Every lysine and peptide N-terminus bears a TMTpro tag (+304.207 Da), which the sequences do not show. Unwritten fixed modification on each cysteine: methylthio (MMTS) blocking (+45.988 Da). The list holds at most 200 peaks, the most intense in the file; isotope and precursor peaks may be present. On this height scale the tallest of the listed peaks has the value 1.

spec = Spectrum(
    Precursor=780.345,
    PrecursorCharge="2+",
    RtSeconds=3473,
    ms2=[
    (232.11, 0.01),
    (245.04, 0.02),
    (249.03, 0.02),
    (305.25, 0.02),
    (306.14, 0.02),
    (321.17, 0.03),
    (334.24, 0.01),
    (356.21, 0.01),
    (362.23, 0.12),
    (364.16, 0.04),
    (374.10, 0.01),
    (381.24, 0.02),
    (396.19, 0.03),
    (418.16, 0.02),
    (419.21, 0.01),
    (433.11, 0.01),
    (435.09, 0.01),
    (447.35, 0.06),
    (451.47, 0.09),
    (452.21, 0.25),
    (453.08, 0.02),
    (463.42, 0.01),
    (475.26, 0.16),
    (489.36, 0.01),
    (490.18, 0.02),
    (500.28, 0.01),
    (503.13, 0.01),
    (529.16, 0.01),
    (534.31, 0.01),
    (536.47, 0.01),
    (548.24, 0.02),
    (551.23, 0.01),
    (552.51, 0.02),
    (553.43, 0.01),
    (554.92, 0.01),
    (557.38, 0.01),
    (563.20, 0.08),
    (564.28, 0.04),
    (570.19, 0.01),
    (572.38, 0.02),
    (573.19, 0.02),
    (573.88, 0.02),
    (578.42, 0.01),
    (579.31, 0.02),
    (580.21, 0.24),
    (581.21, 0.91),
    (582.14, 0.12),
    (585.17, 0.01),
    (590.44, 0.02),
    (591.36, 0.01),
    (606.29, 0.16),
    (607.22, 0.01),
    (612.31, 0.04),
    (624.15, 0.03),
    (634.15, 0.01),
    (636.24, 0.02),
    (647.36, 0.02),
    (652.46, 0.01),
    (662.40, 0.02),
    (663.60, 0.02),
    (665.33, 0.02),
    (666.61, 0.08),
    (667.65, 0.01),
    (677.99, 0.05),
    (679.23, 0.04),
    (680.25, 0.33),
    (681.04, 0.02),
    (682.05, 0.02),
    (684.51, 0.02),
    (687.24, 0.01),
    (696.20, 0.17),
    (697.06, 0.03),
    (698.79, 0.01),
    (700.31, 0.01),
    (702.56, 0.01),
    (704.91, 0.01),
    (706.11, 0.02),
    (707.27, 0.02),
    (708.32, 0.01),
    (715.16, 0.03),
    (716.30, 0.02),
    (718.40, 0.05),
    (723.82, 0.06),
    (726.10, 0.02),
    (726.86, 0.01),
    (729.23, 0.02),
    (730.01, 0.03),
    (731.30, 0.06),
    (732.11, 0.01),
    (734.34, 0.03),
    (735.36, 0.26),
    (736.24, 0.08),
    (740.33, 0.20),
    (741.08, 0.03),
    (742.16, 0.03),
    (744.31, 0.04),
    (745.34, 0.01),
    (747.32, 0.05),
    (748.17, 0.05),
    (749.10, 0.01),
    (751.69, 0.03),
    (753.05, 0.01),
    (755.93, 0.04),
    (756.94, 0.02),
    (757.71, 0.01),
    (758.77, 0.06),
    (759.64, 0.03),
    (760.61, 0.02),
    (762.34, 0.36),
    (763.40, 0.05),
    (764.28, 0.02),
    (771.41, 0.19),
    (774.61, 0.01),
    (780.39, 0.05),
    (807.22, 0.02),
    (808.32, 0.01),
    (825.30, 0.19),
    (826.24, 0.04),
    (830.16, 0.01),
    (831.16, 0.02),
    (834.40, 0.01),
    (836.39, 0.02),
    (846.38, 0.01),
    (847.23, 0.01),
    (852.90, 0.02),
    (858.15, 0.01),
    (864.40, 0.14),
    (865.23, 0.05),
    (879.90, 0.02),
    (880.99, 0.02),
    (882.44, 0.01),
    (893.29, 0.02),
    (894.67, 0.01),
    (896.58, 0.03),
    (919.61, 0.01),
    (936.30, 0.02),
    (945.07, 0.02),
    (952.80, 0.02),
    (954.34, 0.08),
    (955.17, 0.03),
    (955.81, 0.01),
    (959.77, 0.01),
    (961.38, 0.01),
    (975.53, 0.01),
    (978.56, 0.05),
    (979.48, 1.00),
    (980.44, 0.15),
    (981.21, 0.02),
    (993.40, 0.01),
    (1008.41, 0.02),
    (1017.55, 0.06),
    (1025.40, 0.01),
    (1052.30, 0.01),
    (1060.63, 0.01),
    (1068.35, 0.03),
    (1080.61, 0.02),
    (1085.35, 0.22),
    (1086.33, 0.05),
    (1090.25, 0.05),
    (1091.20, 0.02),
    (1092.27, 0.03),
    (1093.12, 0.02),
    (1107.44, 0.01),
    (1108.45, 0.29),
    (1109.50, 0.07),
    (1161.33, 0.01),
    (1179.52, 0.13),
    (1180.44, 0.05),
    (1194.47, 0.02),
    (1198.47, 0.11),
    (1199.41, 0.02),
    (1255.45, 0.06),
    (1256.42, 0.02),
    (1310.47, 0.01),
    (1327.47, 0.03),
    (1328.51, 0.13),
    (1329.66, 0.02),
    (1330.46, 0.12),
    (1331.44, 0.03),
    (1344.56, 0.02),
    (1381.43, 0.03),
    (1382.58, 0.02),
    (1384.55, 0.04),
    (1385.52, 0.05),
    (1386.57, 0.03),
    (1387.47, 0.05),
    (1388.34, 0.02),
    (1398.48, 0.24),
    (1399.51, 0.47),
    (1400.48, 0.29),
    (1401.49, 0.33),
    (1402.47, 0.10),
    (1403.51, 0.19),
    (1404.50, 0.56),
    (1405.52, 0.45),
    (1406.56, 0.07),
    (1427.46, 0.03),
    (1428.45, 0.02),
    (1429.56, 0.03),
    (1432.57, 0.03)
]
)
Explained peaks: 362.23 (b1); 364.16 (y3-17); 447.35 (a2); 452.21 (y4); 453.08 (y4 iso1); 475.26 (b2); 563.20 (y5-18); 581.21 (y5); 582.14 (y5 iso1); 606.29 (b3); 607.22 (b3 iso1); 696.20 (y6); 697.06 (y6 iso1); 735.36 (b4); 736.24 (b4 iso1); 771.41 (p-18^2+); 825.30 (y7); 826.24 (y7 iso1); 864.40 (b5); 865.23 (b5 iso1); 954.34 (y8); 955.17 (y8 iso1); 979.48 (b6); 980.44 (b6 iso1); 1068.35 (y9-17); 1085.35 (y9); 1086.33 (y9 iso1); 1108.45 (b7); 1109.50 (b7 iso1); 1179.52 (b8); 1198.47 (y10); 1199.41 (y10 iso1); 1328.51 (b9); 1329.66 (b9 iso1); 1385.52 (b10); 1386.57 (b10 iso1)
Best match: GIMEEDEACGR (0.99)
Mods: only the fixed ones
Formula: C55[13C]7H103N15[15N]2O23S3
Explained intensity: 43%
Backbone bonds with an ion: 10 of 10
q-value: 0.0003
Residues the ladder does not order: none

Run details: The sample is from Homo sapiens. The study used BioID proximity labelling to identify proteins near the receptor tyrosine kinase ALK in neuroblastoma cells. Cells expressing inducible ALK-BirA* fusions were stimulated with ALKAL ligands with or without the ALK inhibitor lorlatinib. Biotinylated proteins were pulled down and quantified by TMT multiplexing. The sample: strain: neuroblastoma cell line expressing inducible ALK-BirA*; material: cells; extract: streptavidin pull-down of biotinylated proteins. Enzyme: trypsin. The spectra come from Orbitrap Fusion Lumos, and fragmentation was by CID. Expect fragment mass errors of up to 0.5 m/z.